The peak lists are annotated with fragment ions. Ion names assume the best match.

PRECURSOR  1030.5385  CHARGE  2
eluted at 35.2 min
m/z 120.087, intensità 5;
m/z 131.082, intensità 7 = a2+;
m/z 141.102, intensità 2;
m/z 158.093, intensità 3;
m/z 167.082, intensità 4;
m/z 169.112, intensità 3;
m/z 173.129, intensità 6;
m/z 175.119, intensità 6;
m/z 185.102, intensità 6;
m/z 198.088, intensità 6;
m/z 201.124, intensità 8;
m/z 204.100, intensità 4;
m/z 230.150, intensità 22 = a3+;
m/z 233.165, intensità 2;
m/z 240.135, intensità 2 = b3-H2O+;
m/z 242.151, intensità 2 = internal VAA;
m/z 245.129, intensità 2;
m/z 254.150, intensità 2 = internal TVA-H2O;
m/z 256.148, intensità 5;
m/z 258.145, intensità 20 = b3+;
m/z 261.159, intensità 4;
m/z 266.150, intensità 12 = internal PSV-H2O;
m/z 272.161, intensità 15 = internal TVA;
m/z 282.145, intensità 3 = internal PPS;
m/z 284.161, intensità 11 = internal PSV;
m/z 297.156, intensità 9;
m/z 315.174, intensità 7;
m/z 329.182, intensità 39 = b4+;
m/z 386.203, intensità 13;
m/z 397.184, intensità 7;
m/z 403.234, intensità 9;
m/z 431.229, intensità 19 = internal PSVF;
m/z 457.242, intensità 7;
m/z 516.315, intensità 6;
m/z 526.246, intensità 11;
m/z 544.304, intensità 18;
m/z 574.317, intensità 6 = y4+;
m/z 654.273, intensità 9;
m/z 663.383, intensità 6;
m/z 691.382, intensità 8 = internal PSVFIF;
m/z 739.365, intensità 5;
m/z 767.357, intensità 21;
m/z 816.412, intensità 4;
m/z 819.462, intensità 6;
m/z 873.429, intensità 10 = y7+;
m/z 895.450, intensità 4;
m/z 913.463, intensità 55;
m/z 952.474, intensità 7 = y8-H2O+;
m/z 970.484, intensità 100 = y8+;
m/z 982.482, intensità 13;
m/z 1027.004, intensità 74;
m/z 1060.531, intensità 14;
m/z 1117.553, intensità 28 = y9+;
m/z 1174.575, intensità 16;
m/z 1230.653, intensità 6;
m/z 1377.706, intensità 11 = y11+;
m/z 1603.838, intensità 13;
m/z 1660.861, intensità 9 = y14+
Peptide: GTVAAPSVFIFPPSDE[Carbamidomethyl]QLK
Certainty: possible
Could also be: GTVAAPSVFIFPPSDEQLK[Carbamidomethyl] (unlikely)
Positional isomers that this scan does not fully resolve.

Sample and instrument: Taxon: Homo sapiens. Enzyme: trypsin. MS used: Orbitrap Exploris 480.